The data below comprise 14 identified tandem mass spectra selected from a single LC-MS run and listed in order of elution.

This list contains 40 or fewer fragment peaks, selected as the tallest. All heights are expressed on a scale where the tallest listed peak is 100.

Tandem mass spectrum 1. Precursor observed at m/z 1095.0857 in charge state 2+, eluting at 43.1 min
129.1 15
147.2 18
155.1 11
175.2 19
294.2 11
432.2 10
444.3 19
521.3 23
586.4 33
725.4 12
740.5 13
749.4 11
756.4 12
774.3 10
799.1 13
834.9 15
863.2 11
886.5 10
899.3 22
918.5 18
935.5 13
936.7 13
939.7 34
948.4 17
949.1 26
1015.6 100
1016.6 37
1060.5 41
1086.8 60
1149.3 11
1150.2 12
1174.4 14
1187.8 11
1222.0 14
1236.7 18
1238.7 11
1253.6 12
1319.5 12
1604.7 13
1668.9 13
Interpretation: LIEQYELREEHIDKVFK [highly likely]
Mods: none | Measured neutral mass: 2188.157 Da
What each peak is: y1-18 129.1, y1 147.2, y2 294.2, y4 521.3, y6 749.4, b13^2+ 834.9, y7 886.5, b14^2+ 899.3, b15-18^2+ 939.7, y8 1015.6, y8 isotope 1016.6, b9 1174.4, b13 1668.9

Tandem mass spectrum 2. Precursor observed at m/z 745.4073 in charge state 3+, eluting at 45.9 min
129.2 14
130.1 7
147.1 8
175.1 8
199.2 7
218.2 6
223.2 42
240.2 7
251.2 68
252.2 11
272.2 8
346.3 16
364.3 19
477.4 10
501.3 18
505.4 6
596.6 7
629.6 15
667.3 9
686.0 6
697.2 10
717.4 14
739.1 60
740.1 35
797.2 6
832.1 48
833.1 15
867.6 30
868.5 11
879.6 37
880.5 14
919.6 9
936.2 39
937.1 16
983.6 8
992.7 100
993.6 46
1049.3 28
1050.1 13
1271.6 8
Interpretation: HLLIGVSSDRGLCGAIHSSIAK [highly likely]
Measured neutral mass: 2233.200 Da
What each peak is: y1-18 129.2, y1 147.1, y2 218.2, a2 223.2, b2 251.2, b3-18 346.3, b3 364.3, b4 477.4, y5 505.4, b13-18^2+ or b20-18^3+ 667.3, b16^2+ 797.2, y18^2+ 879.6, y19^2+ 936.2, y20-18^2+ 983.6, y20^2+ 992.7, y21^2+ 1049.3

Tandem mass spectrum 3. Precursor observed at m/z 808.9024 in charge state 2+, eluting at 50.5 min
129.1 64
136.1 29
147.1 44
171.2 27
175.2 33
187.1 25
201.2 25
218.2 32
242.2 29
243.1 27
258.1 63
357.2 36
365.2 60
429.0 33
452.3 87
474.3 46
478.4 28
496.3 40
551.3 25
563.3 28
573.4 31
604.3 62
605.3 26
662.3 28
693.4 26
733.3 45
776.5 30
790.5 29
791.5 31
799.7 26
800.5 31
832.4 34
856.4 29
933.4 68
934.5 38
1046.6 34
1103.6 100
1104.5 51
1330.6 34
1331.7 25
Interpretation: GAGTGGLGLTVEGPCEAK [highly likely]
Measured neutral mass: 1615.790 Da
What each peak is: b2 129.1, y1 147.1, y2-17 201.2, y2 218.2, b7-18 496.3, y6 604.3, y6 isotope 605.3, y7 733.3, p-18^2+ 799.7, y8 832.4, a11 856.4, y9 933.4, y9 isotope 934.5, y10 1046.6, y11 1103.6, y11 isotope 1104.5, y14 1330.6, y14 isotope 1331.7

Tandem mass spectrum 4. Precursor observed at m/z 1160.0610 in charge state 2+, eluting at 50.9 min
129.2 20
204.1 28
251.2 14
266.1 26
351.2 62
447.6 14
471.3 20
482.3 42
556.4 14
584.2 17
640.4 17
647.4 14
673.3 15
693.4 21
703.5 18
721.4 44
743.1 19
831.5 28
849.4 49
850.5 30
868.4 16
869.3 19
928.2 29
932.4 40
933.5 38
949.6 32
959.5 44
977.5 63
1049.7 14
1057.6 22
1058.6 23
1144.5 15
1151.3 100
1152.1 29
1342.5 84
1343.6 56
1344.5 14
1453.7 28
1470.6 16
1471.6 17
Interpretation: ELLDLHKQPTSEANCSAMFGK [highly likely]
Measured neutral mass: 2318.107 Da
What each peak is: y1-18 129.2, y2 204.1, y3 351.2, b4 471.3, y4 482.3, a5 556.4, b5 584.2, y6 640.4, a6 693.4, b6-18 703.5, b6 721.4, y7 743.1, b7-18 831.5, b7 849.4, b7 isotope 850.5, y16^2+ 868.4, y9 928.2, a8 949.6, b8-18 959.5, b8 977.5, b9-17 or y10 1057.6, b19^2+ 1058.6, y11 1144.5, p-18^2+ 1151.3, y13 1342.5, y13 isotope 1343.6, y14-17 1453.7, y14 1470.6, y14 isotope 1471.6

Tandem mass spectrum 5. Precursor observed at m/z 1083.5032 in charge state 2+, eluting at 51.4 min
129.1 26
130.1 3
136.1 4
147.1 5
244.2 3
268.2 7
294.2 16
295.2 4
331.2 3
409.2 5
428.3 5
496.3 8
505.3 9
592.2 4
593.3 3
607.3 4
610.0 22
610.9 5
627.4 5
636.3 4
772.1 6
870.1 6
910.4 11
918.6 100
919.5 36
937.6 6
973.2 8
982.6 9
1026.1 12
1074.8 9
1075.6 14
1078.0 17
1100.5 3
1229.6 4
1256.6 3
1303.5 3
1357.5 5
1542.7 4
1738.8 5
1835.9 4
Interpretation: DSKPPGNLKECSPWMSDFK [highly likely]
Measured neutral mass: 2164.992 Da
What each peak is: y1-18 129.1, y1 147.1, y2 294.2, b3 331.2, y3 409.2, b4 428.3, y4 496.3, y5 627.4, y15^2+ 870.1, y7 910.4, y16^2+ 918.6, b9 937.6, y17^2+ 982.6, y18^2+ 1026.1, p-18^2+ 1074.8, y9 1100.5, y10 1229.6, b12 1256.6, y11 1357.5, y15 1738.8, y16 1835.9

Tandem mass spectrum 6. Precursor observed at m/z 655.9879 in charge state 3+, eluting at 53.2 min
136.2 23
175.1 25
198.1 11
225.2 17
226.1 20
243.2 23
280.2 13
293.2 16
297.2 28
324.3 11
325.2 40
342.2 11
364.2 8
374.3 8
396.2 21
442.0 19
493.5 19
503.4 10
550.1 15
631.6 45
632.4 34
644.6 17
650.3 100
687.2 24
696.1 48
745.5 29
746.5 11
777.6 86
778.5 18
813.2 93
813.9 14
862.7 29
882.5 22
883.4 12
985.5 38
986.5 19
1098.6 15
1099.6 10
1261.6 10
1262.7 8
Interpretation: QNVAYEYLCHLEEAKR [highly likely]
Measured neutral mass: 1964.942 Da
What each peak is: Imm-Y 136.2, y1 175.1, b2-18 225.2, b2-17 226.1, b2 243.2, b3-18 324.3, b3-17 325.2, b3 342.2, y3 374.3, b4-17 396.2, y7^2+ 442.0, y8^2+ 493.5, y4 503.4, y9^2+ 550.1, y10^2+ 631.6, y5 632.4, p-18^3+ 650.3, y11^2+ 696.1, y6 745.5, y6 isotope 746.5, y12^2+ 777.6, y13^2+ 813.2, y14^2+ 862.7, y7 882.5, y7 isotope 883.4, y8 985.5, y8 isotope 986.5, y9 1098.6, y9 isotope 1099.6, y10 1261.6, y10 isotope 1262.7

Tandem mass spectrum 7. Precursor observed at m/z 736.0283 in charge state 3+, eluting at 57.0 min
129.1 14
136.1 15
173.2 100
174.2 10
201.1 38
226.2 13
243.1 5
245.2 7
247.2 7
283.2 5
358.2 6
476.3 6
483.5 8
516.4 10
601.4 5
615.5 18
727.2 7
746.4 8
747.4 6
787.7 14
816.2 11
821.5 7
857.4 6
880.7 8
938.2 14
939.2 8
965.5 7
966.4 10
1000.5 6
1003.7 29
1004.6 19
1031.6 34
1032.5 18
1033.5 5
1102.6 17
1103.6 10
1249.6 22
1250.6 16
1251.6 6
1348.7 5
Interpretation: TVMDEGPQVFAPLSEESKNK [almost certain]
Mods: none | Measured neutral mass: 2205.063 Da
What each peak is: y1-18 129.1, a2 173.2, b2 201.1, y2-18 243.1, y4 476.3, y9^2+ 516.4, y14^2+ 787.7, y15^2+ 816.2, y7 821.5, y16^2+ 880.7, y17^2+ 938.2, y18^2+ 1003.7, y9 1031.6, y9 isotope 1032.5, y10 1102.6, y10 isotope 1103.6, y11 1249.6, y11 isotope 1250.6, y12 1348.7

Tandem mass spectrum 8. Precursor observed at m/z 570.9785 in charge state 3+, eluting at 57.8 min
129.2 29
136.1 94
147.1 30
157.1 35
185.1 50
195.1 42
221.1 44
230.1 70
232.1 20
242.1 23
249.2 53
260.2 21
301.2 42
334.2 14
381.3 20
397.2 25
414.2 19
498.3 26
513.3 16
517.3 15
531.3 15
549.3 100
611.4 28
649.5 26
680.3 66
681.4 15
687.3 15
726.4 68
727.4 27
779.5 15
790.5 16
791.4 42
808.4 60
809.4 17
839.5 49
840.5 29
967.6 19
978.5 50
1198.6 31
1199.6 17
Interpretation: TQAIVCQQLDLTHLK [highly likely]
Measured neutral mass: 1709.914 Da
What each peak is: y1-18 129.2, y1 147.1, b2 230.1, y2-18 242.1, y2 260.2, b3 301.2, y3 397.2, b4 414.2, y4 498.3, b5 513.3, y5 611.4, y11^2+ 649.5, y6 726.4, y6 isotope 727.4, y7 839.5, y7 isotope 840.5, y8 967.6, y10 1198.6, y10 isotope 1199.6

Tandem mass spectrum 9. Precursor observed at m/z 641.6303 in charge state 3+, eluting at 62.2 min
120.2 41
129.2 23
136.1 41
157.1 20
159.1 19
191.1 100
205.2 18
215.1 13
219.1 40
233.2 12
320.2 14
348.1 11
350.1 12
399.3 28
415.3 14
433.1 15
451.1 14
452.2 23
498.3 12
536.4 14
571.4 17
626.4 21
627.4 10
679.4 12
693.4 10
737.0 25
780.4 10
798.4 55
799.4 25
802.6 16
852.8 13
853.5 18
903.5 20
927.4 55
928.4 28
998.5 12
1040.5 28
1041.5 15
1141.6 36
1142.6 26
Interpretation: AFTMDCITLEGDQVSHR [highly likely]
Measured neutral mass: 1921.869 Da
What each peak is: Imm-F 120.2, a2 191.1, b2 219.1, b3 320.2, y3 399.3, b4-18 or b8-18^2+ 433.1, b4 451.1, y4 498.3, y10^2+ 571.4, y5 626.4, y5 isotope 627.4, y12^2+ 679.4, y13^2+ 737.0, y7-18 780.4, y7 798.4, y7 isotope 799.4, y14^2+ 802.6, y15^2+ 852.8, y8 927.4, y8 isotope 928.4, y9 1040.5, y9 isotope 1041.5, y10 1141.6, y10 isotope 1142.6

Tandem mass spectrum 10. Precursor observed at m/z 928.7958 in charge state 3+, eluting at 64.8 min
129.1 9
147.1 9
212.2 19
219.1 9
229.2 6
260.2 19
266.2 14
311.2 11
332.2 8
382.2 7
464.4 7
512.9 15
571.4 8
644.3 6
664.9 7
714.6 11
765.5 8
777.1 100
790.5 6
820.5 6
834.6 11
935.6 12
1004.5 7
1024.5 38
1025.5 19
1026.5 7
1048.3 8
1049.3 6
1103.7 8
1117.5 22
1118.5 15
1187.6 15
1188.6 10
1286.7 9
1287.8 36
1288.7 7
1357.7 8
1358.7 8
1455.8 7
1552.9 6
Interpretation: IDCVSKNEDIPNVAVYPHNGMIDLK [highly likely]
Measured neutral mass: 2783.366 Da
What each peak is: y1-18 129.1, y1 147.1, b2 229.2, y2 260.2, b3 332.2, y8^2+ 464.4, y9^2+ 512.9, y11^2+ 644.3, b12^2+ 664.9, b13^2+ 714.6, y14-18^2+ 777.1, y15^2+ 834.6, b9 1004.5, y9 1024.5, y9 isotope 1025.5, b10 1117.5, b10 isotope 1118.5, y10 1187.6, y10 isotope 1188.6, y11 1286.7, y12 1357.7, y12 isotope 1358.7, y14-18 1552.9

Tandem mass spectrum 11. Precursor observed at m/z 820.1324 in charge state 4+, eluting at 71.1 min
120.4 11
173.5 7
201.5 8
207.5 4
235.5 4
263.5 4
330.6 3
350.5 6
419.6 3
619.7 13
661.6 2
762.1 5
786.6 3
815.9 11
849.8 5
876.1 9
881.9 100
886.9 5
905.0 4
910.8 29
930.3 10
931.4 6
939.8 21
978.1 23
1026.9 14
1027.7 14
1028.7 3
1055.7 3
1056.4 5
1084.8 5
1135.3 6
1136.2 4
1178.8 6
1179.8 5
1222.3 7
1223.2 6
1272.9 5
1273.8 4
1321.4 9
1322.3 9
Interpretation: LSFDSSPTSSTDGHSSYGLDSGFCTISRLPR [highly likely]
Measured neutral mass: 3276.500 Da
What each peak is: p-18^4+ 815.9, y17^2+ 930.3, y19^2+ 1026.9, y21^2+ 1135.3, y22^2+ 1178.8, y23^2+ 1222.3, y24^2+ 1272.9, y25^2+ 1321.4

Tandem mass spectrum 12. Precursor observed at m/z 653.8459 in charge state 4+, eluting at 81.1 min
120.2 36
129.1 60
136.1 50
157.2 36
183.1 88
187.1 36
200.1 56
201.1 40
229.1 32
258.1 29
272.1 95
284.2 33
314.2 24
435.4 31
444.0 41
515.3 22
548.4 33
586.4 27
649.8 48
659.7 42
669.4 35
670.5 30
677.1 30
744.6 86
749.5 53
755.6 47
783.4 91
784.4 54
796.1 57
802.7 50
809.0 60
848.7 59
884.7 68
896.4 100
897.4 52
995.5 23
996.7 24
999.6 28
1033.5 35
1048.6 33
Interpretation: QVCSGEQLANLDKNILHSFVQLR [highly likely]
Measured neutral mass: 2611.354 Da
What each peak is: Imm-F 120.2, y1-18 157.2, a2 200.1, y4^2+ 258.1, b3-17 314.2, y7^2+ 444.0, y4 515.3, b6-18 586.4, y6 749.5, y21^3+ 796.1, y15^2+ 884.7, y8 999.6

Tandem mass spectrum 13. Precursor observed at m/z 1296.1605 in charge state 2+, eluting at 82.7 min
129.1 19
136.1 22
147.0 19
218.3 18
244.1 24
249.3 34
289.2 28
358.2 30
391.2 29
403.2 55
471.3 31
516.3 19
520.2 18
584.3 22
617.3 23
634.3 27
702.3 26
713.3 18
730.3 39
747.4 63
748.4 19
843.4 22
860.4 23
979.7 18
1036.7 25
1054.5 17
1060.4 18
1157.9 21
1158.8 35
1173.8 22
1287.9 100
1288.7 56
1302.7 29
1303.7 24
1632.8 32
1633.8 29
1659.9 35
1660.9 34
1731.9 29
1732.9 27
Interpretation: YINENLIVNTDELGRDCLINAAK [highly likely]
Measured neutral mass: 2590.306 Da
What each peak is: y1-18 129.1, y1 147.0, y2 218.3, a2 249.3, y3 289.2, b3 391.2, y4 403.2, y5 516.3, b4 520.2, b5-17 617.3, b5 634.3, b6-17 730.3, b6 747.4, b6 isotope 748.4, b7-17 843.4, b7 860.4, y18^2+ 979.7, y19^2+ 1036.7, y10 1060.4, y11 1173.8, y12 1302.7, y12 isotope 1303.7, y15 1632.8, y15 isotope 1633.8, y16 1731.9, y16 isotope 1732.9

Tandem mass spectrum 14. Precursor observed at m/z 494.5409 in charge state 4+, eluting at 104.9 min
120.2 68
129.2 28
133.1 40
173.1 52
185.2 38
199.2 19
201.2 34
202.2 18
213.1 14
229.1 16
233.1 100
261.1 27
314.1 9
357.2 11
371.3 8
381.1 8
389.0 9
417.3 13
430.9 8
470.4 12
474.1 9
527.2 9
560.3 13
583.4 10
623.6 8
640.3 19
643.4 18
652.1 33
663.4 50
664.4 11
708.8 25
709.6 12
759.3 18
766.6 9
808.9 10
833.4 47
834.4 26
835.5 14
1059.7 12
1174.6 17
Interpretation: FLVTVIKDLLGLCEQKR [highly likely]
Measured neutral mass: 1974.134 Da
What each peak is: Imm-F 120.2, a2 233.1, b2 261.1, y6^2+ 389.0, y7^2+ 417.3, y8^2+ 474.1, y4 or b5 560.3, y11^2+ 652.1, y5 663.4, y5 isotope 664.4, y12^2+ or b13^2+ 708.8, y6-17 759.3, y14^2+ 808.9, y7 833.4, y7 isotope 834.4, y9 1059.7, y10 1174.6

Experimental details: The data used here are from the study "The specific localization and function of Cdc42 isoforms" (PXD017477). Sample species: Homo sapiens. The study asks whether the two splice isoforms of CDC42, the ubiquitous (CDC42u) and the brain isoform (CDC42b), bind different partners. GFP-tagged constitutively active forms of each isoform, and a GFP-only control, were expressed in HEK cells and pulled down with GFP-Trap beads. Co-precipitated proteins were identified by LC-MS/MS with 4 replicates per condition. Experimental condition: strain: HEK; material: cell lysate; extract: GFP-Trap immunoprecipitation, on-bead trypsin/LysC digest; time: 2 days after transfection. The proteins were cleaved with trypsin. For these measurements the instrument was Orbitrap Fusion and fragmentation was done by HCD. Fragments were measured at unit resolution, so match them within 0.5 m/z.